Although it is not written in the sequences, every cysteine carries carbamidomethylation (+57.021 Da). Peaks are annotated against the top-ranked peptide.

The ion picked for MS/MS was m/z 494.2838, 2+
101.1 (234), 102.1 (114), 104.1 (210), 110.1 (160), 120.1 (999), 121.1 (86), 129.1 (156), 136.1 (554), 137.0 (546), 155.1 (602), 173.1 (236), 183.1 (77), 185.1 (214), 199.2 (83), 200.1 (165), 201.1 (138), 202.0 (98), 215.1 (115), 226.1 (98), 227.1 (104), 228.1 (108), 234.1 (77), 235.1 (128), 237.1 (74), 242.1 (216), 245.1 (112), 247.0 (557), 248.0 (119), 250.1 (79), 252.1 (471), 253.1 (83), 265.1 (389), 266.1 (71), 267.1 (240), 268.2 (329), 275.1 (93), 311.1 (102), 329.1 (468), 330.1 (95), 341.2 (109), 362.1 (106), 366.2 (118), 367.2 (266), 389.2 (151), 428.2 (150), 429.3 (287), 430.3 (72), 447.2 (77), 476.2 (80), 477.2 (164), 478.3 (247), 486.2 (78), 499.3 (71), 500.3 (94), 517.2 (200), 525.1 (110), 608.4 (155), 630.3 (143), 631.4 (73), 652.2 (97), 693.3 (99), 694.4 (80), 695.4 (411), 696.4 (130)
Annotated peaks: 155.1: y1 +K[Label:13C(6)15N(2)], 268.2: y2 +L, 367.2: y3 +V, 608.4: y5 +LQ, 695.4: y6 +S, 250.1: y2-H2O, 478.3: y4-NH3, 275.1: b2-H2O, 362.1: b3-H2O, 265.1: a2, 136.1: imm(Y), 696.4: y6 M+1
First choice: EYSLQVLK[Label:13C(6)15N(2)] (prob. 99%)
Mods: a heavy SILAC label on K8; Chemical formula: C39[13C]6H74N8[15N]2O14; Theoretical neutral mass: 986.5528 Da; Precursor error: +0.3 ppm; Share of listed intensity explained: 27%; Bonds covered: 5 of 7

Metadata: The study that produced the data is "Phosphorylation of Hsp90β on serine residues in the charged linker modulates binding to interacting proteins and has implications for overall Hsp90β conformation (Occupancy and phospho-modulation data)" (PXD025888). Sampled organism(s): Homo sapiens. The mass spectrometer used for acquisition was Orbitrap Fusion. Low-resolution MS/MS; allow 0.5 m/z on fragment masses.